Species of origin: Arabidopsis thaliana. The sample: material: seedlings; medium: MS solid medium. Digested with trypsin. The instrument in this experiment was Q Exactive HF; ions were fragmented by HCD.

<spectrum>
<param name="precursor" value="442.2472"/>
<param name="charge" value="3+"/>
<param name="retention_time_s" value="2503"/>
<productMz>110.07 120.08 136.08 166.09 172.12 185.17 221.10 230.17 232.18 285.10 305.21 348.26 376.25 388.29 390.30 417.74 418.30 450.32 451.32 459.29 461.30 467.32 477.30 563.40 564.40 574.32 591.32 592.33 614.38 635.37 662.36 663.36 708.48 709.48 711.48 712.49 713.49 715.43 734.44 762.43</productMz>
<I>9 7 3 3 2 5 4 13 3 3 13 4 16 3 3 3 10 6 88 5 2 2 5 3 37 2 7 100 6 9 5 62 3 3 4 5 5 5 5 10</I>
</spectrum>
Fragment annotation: 451.32: y1 | 305.21: intact tag | 110.07: Imm-H | 614.38: y2 | 715.43: y3 | 417.74: y4-H2O²⁺ | 136.08: Imm-Y
Suggested sequence: [+42.0106]-ALVM[+15.9949]HTYK[+304.2071] (probable, 90%)
Formula: C54[13C]7H98N12[15N]2O16S; Monoisotopic mass: 1323.7181 Da; Cleavages seen: 3 of 7; Species: Arabidopsis thaliana; Neutral mass: 1323.720 Da